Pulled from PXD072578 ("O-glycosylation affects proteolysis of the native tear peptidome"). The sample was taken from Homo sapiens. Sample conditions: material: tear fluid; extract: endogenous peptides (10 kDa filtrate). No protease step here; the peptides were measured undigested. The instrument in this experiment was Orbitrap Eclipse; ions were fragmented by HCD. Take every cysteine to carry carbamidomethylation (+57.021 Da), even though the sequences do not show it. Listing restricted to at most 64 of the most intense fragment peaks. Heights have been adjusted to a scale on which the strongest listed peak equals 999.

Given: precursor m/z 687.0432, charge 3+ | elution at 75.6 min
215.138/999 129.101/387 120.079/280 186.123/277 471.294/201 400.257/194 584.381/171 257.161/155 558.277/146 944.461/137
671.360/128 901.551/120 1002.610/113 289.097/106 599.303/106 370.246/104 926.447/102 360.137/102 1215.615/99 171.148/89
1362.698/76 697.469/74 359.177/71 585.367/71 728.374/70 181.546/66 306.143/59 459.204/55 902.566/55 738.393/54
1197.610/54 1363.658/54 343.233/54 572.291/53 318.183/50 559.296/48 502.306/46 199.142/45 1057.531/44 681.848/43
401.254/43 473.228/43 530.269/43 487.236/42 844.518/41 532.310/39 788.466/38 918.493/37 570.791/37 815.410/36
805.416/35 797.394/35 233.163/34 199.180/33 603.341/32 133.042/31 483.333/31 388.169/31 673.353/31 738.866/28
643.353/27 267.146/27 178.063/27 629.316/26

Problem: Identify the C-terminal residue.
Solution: Valine (V)

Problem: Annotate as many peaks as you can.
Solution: y2 +PV 215.138 | y3 +K 343.233 | y4 +G 400.257 | y5 +A 471.294 | y6 +L 584.381 | y7 +L 697.469 | y8 +F 844.518 | y9 +G 901.551 | y10 +T 1002.610 | b2 +VV 199.142 | b3 +C 359.177 | b4 +Q 487.236 | b5 +A 558.277 | b6 +L 671.360 | b7 +G 728.374 | b8 +S 815.410 | b9 +E 944.461 | b10 +I 1057.531 | b12 +TG 1215.615 | b13 +F 1362.698 | b8-H2O 797.394 | b9-H2O 926.447 | b12-H2O 1197.610 | a2 171.148 | internal-GK 186.123 | internal-AGK 257.161 | internal-CQ 289.097 | internal-GFL 318.183 | internal-CQA 360.137 | internal-LAGK 370.246 | internal-VCQ 388.169 | internal-VCQA 459.204 | F immonium 120.079 | C(cam) immonium 133.042

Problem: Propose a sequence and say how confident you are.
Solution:
#1 VVCQALGSEITGFLLAGKPV - 99%

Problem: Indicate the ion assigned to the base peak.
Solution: m/z 215.138 represents y2, namely the last 2 residues (PV), charge 1+.